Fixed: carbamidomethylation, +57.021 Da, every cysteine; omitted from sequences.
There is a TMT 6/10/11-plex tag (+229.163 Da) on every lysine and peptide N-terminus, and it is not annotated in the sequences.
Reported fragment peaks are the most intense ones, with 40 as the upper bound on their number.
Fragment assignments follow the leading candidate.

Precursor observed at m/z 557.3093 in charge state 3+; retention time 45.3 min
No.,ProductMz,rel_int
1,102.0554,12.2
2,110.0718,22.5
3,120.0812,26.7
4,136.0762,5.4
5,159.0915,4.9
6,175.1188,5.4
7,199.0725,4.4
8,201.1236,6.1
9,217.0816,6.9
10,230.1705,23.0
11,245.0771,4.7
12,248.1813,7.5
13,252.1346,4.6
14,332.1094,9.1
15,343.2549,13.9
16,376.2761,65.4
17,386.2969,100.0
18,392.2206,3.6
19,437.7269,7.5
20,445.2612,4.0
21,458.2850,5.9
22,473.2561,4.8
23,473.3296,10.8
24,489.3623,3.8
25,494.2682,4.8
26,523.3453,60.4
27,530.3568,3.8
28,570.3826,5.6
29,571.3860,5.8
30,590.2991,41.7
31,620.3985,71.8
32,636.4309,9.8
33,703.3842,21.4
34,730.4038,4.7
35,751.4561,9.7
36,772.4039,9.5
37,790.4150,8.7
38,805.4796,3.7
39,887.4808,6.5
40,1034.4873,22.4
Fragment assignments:
- immonium E, 102.0554
- immonium F, 120.0812
- internal SE-H2O, 199.0725
- internal LS, 201.1236
- internal SE, 217.0816
- cleaved tag, 230.1705
- internal ED, 245.0771
- internal SED, 332.1094
- y1, 376.2761
- y2, 523.3453
- b4, 590.2991
- y3, 636.4309
- b5, 703.3842
- y4, 751.4561
- b6-H2O, 772.4039
- b6, 790.4150
- b8, 1034.4873
Top candidate: SASDLSEDLFK
Conf.: near certain
Formula: C68[13C]8H122N14[15N]2O25
Error: +5.1 ppm
Intensity explained: 52%
Bond coverage: 7 of 10
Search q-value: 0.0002
Precursor neutral mass: 1668.906 Da
Order taken from the database: S1-D4

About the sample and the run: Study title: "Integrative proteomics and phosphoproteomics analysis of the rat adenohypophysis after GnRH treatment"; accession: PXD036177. Organism of origin: Rattus norvegicus. Experimental condition: material: adenohypophysis; multiplexed conditions: negative control and GnRH (gonadorelin) treated. Enzymatic digestion was performed using trypsin. Spectra from Q Exactive HF, fragmentation method HCD.